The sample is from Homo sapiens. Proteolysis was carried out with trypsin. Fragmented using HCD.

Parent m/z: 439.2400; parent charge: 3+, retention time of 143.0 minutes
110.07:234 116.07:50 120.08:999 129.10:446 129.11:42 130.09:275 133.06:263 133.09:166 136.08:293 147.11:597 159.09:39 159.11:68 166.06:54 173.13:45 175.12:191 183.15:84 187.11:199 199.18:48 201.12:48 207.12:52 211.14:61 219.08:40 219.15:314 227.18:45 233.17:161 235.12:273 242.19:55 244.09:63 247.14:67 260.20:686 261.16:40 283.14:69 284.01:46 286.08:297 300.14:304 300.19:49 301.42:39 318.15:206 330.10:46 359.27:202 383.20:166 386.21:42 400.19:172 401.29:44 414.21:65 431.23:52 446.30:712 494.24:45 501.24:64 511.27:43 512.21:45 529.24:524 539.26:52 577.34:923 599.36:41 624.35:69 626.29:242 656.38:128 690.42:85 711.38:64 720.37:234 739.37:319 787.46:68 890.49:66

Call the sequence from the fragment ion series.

Neutral precursor mass: 1314.698 Da, from m/z 439.2400 at charge 3+.

y series, read from the C-terminus, starting from water plus a proton (19.018):
y1 147.11: +128.09 = K
y2 260.20: +113.09 = L/I
y3 359.27: +99.07 = V
y4 446.30: +87.03 = S
y5 577.34: +131.04 = M
y6 690.42: +113.08 = L/I
From the end of the y ladder to the whole peptide (MH+): 625.29 = an unresolved gap

b fragments, read from the N-terminus, starting with one proton (1.007):
b2 244.09: +243.08 = possibly D + Q, or E + N, or G + W
b3 400.19: +156.10 = R
b4 529.24: +129.05 = E
b5 626.29: +97.05 = P
b6 739.37: +113.08 = L/I

Partial sequence: (243.08 Da)REPLMSVLK. L is written for L/I.

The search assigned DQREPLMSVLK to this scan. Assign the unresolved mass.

The gap of 243.08 is DQ, calculated 243.086.
Calculated mass 1314.697 Da; observed 1314.698 Da.

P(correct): 99%
Interpreted peaks: 129.10: y1-H2O+ | 130.09: y1-NH3+ | 147.11: y1+ | 159.11: internal-SV-CO | 183.15: internal-PL-CO | 187.11: internal-SV | 211.14: internal-PL | 219.08: internal-MS | 242.19: y2-H2O+ | 244.09: b2+ | 260.20: y2+ | 300.14: internal-MSV-H2O | 300.19: internal-SVL | 318.15: internal-MSV | 359.27: y3+ | 383.20: internal-REP | 400.19: b3+ | 414.21: internal-QRE | 431.23: internal-LMSV | 446.30: y4+ | 501.24: a4+ | 511.27: internal-QREP | 512.21: b4-NH3+ | 529.24: b4+ | 577.34: y5+ | 626.29: b5+ | 690.42: y6+ | 711.38: a6+ | 739.37: b6+